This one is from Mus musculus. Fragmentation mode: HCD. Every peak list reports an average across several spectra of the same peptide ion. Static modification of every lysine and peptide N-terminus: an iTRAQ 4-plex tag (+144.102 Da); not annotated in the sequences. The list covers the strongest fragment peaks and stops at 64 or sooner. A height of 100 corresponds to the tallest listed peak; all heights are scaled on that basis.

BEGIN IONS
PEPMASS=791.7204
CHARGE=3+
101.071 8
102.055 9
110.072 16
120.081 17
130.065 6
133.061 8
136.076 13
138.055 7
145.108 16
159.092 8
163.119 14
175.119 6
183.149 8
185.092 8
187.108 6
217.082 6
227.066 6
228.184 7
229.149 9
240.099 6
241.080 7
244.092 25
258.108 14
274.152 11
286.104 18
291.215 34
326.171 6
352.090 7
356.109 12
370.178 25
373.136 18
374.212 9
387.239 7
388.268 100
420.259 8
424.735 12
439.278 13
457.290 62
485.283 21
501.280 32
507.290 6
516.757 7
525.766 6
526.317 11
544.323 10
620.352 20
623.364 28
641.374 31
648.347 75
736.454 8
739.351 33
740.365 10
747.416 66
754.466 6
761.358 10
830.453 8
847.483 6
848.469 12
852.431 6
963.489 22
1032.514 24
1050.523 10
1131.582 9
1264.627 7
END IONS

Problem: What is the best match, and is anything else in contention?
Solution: ELNFVTDSVDQELPSS[Phospho]PK
Probability correct: 98%
Alternative assignments: none

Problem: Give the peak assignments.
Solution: 388.27 -> y2 | 648.35 -> b4 | 747.42 -> b5 | 457.29 -> y3-H3PO4 | 291.22 -> y1 | 739.35 -> y5 | 501.28 -> b3 | 641.37 -> y5-H3PO4 | 370.18 -> y5++ | 244.09 -> int(DQ) | 1032.51 -> b8-H2O | 963.49 -> b7 | 620.35 -> a4 | 373.14 -> int(DQE) | 120.08 -> Imm-F | 145.11 -> cleaved tag | 258.11 -> int(QE) | 848.47 -> b6 | 274.15 -> b1 | 1050.52 -> b8 | 544.32 -> y4-H3PO4 | 740.37 -> y5 M+1 | 1131.58 -> b9-H2O | 102.06 -> Imm-E | 229.15 -> y3-H3PO4++ | 101.07 -> Imm-Q | 830.45 -> b6-H2O | 185.09 -> int(PS) | 1264.63 -> b10 | 352.09 -> int(PSS[Phospho]) | 387.24 -> b2 | 754.47 -> y6-H3PO4 | 217.08 -> int(TD) | 852.43 -> y6 | 187.11 -> int(SV) | 240.10 -> int(QE-H2O)

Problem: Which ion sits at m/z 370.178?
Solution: Peak at m/z 370.178, assigned y5++: the last 5 residues (PSSPK), charge 2+.

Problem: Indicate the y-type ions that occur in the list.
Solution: y1, y2, y5 and y6.